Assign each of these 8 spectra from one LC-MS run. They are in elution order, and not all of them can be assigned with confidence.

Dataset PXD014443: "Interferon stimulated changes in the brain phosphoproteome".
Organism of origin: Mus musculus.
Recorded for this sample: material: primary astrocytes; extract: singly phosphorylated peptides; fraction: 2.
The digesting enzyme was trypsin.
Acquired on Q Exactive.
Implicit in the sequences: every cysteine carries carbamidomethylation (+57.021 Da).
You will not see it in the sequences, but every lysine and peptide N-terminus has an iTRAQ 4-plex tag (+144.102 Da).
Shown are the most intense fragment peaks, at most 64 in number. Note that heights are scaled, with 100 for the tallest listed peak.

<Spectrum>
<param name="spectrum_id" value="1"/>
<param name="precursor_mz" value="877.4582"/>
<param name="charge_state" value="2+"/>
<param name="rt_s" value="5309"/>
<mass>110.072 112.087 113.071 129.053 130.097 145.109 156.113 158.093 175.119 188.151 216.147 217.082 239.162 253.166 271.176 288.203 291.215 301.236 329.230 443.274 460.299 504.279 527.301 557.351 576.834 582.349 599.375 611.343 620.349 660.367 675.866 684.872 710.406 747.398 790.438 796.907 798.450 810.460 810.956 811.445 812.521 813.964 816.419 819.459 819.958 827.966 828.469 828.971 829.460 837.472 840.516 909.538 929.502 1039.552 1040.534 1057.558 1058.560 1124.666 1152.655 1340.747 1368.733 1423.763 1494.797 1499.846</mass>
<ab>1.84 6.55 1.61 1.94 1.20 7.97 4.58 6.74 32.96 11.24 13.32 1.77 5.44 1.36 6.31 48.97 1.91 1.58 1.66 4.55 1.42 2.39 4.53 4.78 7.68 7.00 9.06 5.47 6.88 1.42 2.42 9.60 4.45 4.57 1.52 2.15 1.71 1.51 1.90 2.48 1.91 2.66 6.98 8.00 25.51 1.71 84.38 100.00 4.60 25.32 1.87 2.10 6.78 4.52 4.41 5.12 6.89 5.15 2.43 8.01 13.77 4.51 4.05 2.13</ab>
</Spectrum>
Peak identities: 175.12 (y1); 288.20 (y2); 504.28 (y4); 660.37 (y6); 747.40 (y7); 216.15 (b1); 329.23 (b2); 443.27 (b3); 599.38 (b4); 840.52 (b6); 158.09 (y1-NH3); 271.18 (y2-NH3); 816.42 (y8-H3PO4); 929.50 (y9-H3PO4); 1057.56 (y10-H3PO4); 582.35 (b4-NH3); 710.41 (b5-NH3); 909.54 (b7-H3PO4); 527.30 (b9-H3PO4++); 1152.66 (b10-H3PO4); 576.83 (b10-H3PO4++); 620.35 (b11-H3PO4++); 1368.73 (b12-H3PO4); 684.87 (b12-H3PO4++); 188.15 (a1); 301.24 (a2); 812.52 (a6); 828.47 (precursor-H3PO4++); 217.08 (int(SE)); 112.09 (immonium R-NH3); 145.11 (tag ion); 828.97 (precursor-H3PO4++ 13C)
Putative IDs:
1. ALNRQLS(+79.97)SGVSEIR (confidence 0.95)
Species: Mus musculus

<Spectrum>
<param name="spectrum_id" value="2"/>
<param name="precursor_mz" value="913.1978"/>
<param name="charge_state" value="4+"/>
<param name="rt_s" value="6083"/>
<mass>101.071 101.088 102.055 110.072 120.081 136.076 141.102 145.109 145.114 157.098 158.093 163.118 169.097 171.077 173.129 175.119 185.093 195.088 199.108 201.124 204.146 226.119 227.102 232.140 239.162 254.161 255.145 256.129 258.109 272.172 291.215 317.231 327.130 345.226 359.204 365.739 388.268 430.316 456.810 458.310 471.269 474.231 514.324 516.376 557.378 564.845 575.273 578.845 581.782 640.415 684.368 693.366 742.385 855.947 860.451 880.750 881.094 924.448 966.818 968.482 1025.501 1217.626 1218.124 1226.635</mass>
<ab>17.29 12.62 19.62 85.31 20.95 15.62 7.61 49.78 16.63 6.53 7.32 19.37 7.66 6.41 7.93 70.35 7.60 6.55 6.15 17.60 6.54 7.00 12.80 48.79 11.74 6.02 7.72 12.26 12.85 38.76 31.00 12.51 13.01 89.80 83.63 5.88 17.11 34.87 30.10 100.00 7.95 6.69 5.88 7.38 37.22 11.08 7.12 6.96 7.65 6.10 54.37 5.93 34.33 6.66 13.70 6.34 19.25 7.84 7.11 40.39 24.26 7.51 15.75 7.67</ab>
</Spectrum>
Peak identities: 175.12 (y1); 272.17 (y2); 359.20 (y3); 474.23 (y4); 684.37 (y6); 232.14 (b1); 345.23 (b2); 458.31 (b3); 557.38 (b4); 158.09 (y1-NH3); 254.16 (y2-H2O); 255.15 (y2-NH3); 924.45 (y9-H3PO4); 1025.50 (y10-H3PO4); 581.78 (y11-H3PO4++); 1226.64 (y23-H3PO4++); 640.42 (b5-H2O); 204.15 (a1); 317.23 (a2); 430.32 (a3); 157.10 (int(SP-CO)); 173.13 (int(VT-CO)); 185.09 (int(SP)); 195.09 (int(HG)); 199.11 (int(PT)); 201.12 (int(VT)); 110.07 (immonium H); 145.11 (tag ion)
Putative IDs:
1. SLIVTSSTS(+79.97)PTLPRPHSPLHGHTGNS(+79.97)PLDSPR (confidence 0.30)
2. SLIVTS(+79.97)STSPTLPRPHSPLHGHTGNS(+79.97)PLDSPR (confidence 0.15)
3. SLIVTSS(+79.97)TSPTLPRPHSPLHGHTGNS(+79.97)PLDSPR (confidence 0.10)
4. SLIVT(+79.97)SSTSPTLPRPHSPLHGHTGNS(+79.97)PLDSPR (confidence 0.10)
Too few site-determining ions to place the modification firmly.

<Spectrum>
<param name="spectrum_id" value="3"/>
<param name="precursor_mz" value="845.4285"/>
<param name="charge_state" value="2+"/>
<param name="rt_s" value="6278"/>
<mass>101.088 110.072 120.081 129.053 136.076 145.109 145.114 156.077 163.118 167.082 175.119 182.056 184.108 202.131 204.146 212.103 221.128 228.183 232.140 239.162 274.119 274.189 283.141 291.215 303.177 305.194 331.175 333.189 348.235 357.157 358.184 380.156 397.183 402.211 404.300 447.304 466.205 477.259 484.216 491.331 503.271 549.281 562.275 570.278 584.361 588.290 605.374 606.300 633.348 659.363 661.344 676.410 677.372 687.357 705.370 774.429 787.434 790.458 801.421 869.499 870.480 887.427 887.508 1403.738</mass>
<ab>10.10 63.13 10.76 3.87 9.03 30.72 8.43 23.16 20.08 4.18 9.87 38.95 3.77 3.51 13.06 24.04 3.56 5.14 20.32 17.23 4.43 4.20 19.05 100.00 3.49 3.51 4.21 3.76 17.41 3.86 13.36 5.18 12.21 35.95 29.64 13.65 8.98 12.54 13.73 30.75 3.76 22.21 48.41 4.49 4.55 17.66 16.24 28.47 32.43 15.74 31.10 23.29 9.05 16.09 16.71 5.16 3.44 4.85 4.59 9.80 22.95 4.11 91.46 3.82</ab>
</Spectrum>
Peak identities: 291.22 (y1); 404.30 (y2); 491.33 (y3); 605.37 (y4); 676.41 (y5); 790.46 (y6); 887.51 (y7); 232.14 (b1); 333.19 (b2); 274.19 (y1-NH3); 869.50 (y7-H2O); 870.48 (y7-NH3); 402.21 (b3-H3PO4); 549.28 (b4-H3PO4); 606.30 (b5-H3PO4); 705.37 (b6-H3PO4); 204.15 (a1); 305.19 (a2); 184.11 (int(PN-CO)); 212.10 (int(PN)); 283.14 (int(PNA)); 397.18 (int(PNAN)); 484.22 (int(PNANS)); 120.08 (immonium F); 145.11 (tag ion)
Putative IDs:
1. STS(+79.97)FGVPNANSIK (confidence 0.98)
Species: Mus musculus

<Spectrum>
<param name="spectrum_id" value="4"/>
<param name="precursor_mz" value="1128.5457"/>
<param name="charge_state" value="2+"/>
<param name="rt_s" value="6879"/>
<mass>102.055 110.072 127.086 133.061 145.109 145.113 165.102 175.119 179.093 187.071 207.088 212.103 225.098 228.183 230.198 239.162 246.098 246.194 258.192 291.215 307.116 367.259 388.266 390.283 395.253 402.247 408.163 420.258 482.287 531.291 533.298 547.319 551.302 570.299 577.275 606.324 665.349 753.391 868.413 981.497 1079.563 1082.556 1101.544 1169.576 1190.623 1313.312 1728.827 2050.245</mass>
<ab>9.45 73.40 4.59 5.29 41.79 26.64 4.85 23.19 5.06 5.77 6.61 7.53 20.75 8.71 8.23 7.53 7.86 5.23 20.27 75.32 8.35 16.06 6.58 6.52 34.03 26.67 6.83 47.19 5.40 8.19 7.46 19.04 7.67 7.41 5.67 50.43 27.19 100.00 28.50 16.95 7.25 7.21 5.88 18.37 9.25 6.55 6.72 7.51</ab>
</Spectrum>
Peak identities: 291.22 (y1); 420.26 (y2); 606.32 (y4); 753.39 (y5); 868.41 (y6); 981.50 (y7); 1082.56 (y8); 1169.58 (y9); 258.19 (b1); 395.25 (b2); 482.29 (b3); 402.25 (y2-H2O); 531.29 (y3-H2O); 551.30 (b4-H3PO4); 665.35 (b5-H3PO4); 230.20 (a1); 367.26 (a2); 1079.56 (precursor-H3PO4++); 187.07 (int(GE)); 207.09 (int(HS-H2O)); 212.10 (int(NP)); 225.10 (int(HS)); 102.06 (immonium E); 110.07 (immonium H); 145.11 (tag ion)
Putative IDs:
1. LHSS(+79.97)NPNLSTLDFGEEK (confidence 0.95)

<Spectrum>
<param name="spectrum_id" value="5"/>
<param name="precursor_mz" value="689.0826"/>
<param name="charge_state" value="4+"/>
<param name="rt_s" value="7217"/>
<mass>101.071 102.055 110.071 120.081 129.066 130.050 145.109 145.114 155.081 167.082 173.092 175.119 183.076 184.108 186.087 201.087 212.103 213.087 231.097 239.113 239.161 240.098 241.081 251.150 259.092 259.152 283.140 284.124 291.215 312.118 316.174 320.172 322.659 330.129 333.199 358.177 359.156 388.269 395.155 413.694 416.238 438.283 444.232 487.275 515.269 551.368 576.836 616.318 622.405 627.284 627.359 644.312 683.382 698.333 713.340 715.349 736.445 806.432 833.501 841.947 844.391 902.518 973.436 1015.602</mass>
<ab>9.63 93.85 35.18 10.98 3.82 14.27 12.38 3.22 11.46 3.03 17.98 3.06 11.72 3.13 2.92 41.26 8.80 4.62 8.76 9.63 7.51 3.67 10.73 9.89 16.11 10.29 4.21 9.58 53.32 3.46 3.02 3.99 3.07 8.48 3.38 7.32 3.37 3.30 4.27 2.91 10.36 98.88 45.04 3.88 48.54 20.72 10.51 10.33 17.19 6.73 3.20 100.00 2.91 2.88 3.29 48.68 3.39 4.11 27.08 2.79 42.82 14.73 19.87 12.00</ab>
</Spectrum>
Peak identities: 291.22 (y1); 438.28 (y2); 551.37 (y3); 622.41 (y4); 736.45 (y5); 833.50 (y6); 259.15 (b1); 316.17 (b2); 444.23 (b3); 515.27 (b4); 644.31 (b5); 715.35 (b6); 844.39 (b7); 973.44 (b8); 902.52 (y7-H3PO4); 1015.60 (y8-H3PO4); 576.84 (y9-H3PO4++); 627.36 (y10-H3PO4++); 806.43 (y13-H3PO4++); 841.95 (y14-H3PO4++); 627.28 (b5-NH3); 416.24 (a3); 487.28 (a4); 616.32 (a5); 155.08 (int(AT-H2O)); 173.09 (int(AT)); 183.08 (int(AE-H2O)); 184.11 (int(PN-CO)); 186.09 (int(GQ)); 201.09 (int(AE)); 212.10 (int(PN)); 213.09 (int(TE-H2O)); 231.10 (int(TE)); 239.11 (int(TH)); 241.08 (int(EE-H2O)); 251.15 (int(HI)); 259.09 (int(EE)); 283.14 (int(PNA)); 312.12 (int(EAE-H2O)); 330.13 (int(EAE)); 359.16 (int(TEQ)); 101.07 (immonium Q); 102.06 (immonium E); 110.07 (immonium H); 120.08 (immonium F); 145.11 (tag ion)
Putative IDs:
1. NGQAEAEEATEQTHIS(+79.97)PNAIFK (confidence 0.99)
Species: Mus musculus

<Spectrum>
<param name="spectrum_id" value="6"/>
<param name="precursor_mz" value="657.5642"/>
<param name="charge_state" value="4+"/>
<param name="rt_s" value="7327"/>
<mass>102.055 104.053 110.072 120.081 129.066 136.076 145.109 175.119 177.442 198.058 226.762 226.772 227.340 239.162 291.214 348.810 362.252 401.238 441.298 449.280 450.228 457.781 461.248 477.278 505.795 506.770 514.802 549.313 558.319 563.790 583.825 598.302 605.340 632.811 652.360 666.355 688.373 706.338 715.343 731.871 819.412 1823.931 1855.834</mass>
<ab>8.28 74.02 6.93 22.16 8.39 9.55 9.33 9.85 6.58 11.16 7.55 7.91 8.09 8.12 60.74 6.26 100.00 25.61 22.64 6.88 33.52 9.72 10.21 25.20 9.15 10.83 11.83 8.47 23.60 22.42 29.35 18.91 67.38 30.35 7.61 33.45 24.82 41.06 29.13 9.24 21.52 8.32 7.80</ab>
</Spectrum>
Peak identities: 291.21 (y1); 362.25 (y2); 477.28 (y3); 605.34 (y5); 450.23 (b5++); 506.77 (b6++); 563.79 (b7++); 715.34 (b10++); 688.37 (y6-CH4SO); 819.41 (y7-CH4SO); 401.24 (b5-H3PO4++); 457.78 (b6-H3PO4++); 514.80 (b7-H3PO4++); 558.32 (b8-H3PO4++); 598.30 (b8-H2O++); 666.36 (b10-H3PO4++); 706.34 (b10-H2O++); 731.87 (b11-H3PO4++); 129.07 (int(GA)); 102.06 (immonium E); 104.05 (immonium M); 145.11 (tag ion)
Putative IDs:
1. KS(+79.97)SLDLNSSEMAIMM(+15.99)GADAK (confidence 0.50)
2. KS(+79.97)SLDLNSSEMAIM(+15.99)MGADAK (confidence 0.35)
Too few site-determining ions to place the modification firmly.
Species: Mus musculus

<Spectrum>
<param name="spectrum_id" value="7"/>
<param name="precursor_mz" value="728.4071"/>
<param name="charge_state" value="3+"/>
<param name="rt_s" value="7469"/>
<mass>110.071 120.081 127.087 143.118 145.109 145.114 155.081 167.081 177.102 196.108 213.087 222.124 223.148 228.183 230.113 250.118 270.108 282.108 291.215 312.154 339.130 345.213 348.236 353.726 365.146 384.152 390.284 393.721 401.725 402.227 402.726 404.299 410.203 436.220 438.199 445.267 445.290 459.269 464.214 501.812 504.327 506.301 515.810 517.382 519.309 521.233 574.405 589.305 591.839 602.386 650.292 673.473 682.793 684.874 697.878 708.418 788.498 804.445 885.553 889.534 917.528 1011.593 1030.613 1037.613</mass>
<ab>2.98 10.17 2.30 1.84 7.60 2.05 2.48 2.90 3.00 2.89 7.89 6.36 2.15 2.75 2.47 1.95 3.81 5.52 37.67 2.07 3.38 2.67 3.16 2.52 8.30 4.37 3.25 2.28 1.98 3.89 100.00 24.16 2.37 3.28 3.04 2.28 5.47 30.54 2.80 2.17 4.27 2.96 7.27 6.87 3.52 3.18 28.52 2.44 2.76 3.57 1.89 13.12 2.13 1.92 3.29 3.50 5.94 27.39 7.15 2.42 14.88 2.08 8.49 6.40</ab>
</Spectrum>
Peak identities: 291.22 (y1); 404.30 (y2); 517.38 (y3); 574.41 (y4); 673.47 (y5); 788.50 (y6); 885.55 (y7); 602.39 (b3); 345.21 (b4++); 804.45 (b5); 402.73 (b5++); 917.53 (b6); 459.27 (b6++); 1030.61 (b7); 515.81 (b7++); 393.72 (b5-H2O++); 889.53 (a6); 213.09 (int(PD)); 312.15 (int(PDV)); 589.31 (int(KNSD)); 145.11 (tag ion)
Putative IDs:
1. AKNSDLLTS(+79.97)PDVGLLK (confidence 0.80)
2. AKNSDLLT(+79.97)SPDVGLLK (confidence 0.20)
Too few site-determining ions to place the modification firmly.
Species: Mus musculus

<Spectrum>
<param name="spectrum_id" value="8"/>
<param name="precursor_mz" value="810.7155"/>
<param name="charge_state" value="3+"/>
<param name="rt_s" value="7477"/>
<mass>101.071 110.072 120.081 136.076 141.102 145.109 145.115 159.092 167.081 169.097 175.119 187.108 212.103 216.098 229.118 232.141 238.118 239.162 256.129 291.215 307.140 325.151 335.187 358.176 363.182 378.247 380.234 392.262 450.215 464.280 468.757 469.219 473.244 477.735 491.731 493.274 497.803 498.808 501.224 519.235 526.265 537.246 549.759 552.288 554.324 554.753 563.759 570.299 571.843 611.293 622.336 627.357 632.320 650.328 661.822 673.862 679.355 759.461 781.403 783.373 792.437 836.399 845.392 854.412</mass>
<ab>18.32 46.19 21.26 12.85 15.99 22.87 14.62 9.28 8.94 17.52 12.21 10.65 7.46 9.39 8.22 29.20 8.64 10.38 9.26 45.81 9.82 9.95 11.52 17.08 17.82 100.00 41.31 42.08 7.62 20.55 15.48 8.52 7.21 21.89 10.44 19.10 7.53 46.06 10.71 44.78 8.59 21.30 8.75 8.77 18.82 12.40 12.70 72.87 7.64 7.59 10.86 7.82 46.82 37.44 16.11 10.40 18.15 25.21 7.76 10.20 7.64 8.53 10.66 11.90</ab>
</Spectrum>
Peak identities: 291.22 (y1); 378.25 (y2); 493.27 (y3); 679.36 (y4); 792.44 (y5); 232.14 (b1); 363.18 (b2); 845.39 (b7-H3PO4); 491.73 (b8-H3PO4++); 563.76 (b10-H3PO4++); 335.19 (a2); 101.07 (immonium Q); 110.07 (immonium H); 159.09 (immonium W); 145.11 (tag ion)
Putative IDs:
1. SMPT(+79.97)SQSHGSLTAELWDSK (confidence 0.45)
2. SMPTS(+79.97)QSHGSLTAELWDSK (confidence 0.40)
3. SMPTSQS(+79.97)HGSLTAELWDSK (confidence 0.15)
Too few site-determining ions to place the modification firmly.
Species: Mus musculus